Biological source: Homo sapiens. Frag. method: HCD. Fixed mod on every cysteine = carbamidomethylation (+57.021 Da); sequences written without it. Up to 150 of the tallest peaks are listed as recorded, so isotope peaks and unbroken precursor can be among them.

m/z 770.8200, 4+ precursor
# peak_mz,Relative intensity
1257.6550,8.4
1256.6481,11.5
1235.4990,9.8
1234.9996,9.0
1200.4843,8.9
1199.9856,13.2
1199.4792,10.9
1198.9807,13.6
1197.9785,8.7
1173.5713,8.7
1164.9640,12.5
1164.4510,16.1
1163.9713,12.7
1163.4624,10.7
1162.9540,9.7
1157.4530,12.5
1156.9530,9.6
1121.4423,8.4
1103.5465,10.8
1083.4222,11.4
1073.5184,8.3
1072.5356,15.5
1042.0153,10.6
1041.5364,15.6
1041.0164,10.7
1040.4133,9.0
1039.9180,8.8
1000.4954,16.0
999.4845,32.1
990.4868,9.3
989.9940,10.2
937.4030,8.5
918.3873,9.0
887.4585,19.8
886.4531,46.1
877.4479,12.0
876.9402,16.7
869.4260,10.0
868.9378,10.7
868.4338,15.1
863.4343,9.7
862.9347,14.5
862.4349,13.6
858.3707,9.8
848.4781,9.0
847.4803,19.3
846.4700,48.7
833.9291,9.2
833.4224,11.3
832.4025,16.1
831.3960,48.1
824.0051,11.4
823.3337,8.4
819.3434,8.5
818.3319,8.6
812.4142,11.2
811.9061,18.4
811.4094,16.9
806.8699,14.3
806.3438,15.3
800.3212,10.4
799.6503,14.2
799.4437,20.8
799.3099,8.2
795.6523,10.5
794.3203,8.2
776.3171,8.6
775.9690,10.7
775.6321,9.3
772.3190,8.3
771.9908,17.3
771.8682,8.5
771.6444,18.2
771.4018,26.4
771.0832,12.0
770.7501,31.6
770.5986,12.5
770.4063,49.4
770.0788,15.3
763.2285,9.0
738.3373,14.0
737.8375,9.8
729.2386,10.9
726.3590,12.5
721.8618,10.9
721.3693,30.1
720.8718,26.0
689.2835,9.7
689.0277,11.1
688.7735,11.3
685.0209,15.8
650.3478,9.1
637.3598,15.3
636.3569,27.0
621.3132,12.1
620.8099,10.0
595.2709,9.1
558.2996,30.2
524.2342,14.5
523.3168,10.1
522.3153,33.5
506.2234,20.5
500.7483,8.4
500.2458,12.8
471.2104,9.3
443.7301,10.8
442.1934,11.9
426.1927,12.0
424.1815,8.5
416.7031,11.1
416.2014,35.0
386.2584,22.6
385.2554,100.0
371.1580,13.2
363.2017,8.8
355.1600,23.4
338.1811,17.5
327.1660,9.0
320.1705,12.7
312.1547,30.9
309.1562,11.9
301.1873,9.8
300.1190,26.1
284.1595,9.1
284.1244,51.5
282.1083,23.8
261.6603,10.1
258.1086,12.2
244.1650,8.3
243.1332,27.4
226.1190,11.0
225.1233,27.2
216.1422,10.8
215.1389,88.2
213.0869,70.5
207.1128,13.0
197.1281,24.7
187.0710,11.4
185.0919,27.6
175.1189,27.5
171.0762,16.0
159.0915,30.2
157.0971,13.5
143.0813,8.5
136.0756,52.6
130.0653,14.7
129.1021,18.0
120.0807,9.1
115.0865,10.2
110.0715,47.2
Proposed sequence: (+42.01)-LSPDAAAYCCSACHGDETWSYNHPIR
Match confidence: 0.90
Chemical formula: C130H186N38O44S3
Monoisotopic mass: 3079.2647 Da
Share of listed intensity explained: 35%
From protein: NAD kinase (NADK, O95544)
Residues: 14-39
Species: Homo sapiens
Ion assignments:
175.12 → y1+
385.26 → y3+
522.32 → y4+
261.66 → y4++
636.36 → y5+
886.45 → y7+
443.73 → y7++
1072.54 → y8+
1173.57 → y9+
737.84 → y12++
243.13 → b2+
831.40 → b8+
868.43 → y7-H2O+
869.43 → y7-NH3+
1197.98 → y19-H2O++
225.12 → b2-H2O+
215.14 → a2+
258.11 → int(DAA)
282.11 → int(SPD-H2O)
284.12 → int(PDA)
300.12 → int(SPD)
355.16 → int(PDAA)
371.16 → int(SPDA)
110.07 → H immonium
136.08 → Y immonium
159.09 → W immonium
216.14 → a2+ M+1
386.26 → y3+ M+1
523.32 → y4+ M+1
637.36 → y5+ M+1
738.34 → y12++ M+1
832.40 → b8+ M+1
887.46 → y7+ M+1